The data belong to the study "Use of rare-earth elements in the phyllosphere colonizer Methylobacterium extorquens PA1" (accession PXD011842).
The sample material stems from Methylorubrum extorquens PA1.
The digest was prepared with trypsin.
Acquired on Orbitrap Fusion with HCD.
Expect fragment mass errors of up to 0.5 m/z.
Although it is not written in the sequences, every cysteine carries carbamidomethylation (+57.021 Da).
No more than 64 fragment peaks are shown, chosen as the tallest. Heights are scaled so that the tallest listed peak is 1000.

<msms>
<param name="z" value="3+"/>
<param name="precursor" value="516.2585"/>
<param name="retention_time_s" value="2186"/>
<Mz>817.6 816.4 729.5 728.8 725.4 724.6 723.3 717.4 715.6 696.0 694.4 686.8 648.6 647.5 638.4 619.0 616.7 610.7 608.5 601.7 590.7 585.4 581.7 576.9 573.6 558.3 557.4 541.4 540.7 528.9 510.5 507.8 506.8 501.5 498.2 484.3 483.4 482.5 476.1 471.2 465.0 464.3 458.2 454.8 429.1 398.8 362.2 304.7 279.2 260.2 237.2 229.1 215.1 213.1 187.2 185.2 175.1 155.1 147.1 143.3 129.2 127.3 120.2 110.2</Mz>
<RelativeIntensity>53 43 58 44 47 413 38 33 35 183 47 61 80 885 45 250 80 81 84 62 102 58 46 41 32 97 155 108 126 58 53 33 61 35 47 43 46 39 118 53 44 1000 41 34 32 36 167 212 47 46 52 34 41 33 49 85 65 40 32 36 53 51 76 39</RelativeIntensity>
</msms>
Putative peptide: VGPGGVEIDDGRGYR
Match confidence: high
Chemical formula: C65H103N21O23; Calculated mass: 1545.7536 Da; Error: +0.1 ppm; Bonds covered: 10 of 14; Organism: Methylorubrum extorquens; Precursor neutral mass: 1545.754 Da; Order not shown by the fragments: I8-D9, G11-Y14
Interpreted peaks: 464.3 is y13 3+, 647.5 is y12 2+, 724.6 is y14 2+, 619.0 is y11 2+, 304.7 is y5 2+, 696.0 is y13 2+, 362.2 is y6 2+, 540.7 is y9 2+, 476.1 is y8 2+, 590.7 is y10 2+, 608.5 is y5, 175.1 is y1, 129.2 is a2, 723.3 is y6